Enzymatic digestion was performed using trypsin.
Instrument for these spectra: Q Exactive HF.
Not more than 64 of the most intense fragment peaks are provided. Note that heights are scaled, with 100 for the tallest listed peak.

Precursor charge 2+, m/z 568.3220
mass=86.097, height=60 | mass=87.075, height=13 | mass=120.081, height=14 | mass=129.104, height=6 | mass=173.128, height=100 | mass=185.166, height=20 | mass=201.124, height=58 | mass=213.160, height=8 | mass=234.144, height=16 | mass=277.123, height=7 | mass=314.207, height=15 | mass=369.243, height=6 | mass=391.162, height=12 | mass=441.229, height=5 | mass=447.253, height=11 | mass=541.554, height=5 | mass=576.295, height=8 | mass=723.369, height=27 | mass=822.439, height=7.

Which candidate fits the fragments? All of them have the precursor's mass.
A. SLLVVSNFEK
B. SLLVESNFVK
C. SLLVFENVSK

C; SLLVFENVSK.

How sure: 0.99
Fragment assignments: 86.097 L/I immonium, 120.081 F immonium, 129.104 y1-18, 173.128 a2, 185.166 int LV-28, 201.124 b2, 213.160 int LV, 234.144 y2, 314.207 b3, 391.162 int FEN, 447.253 y4, 576.295 y5, 723.369 y6, 822.439 y7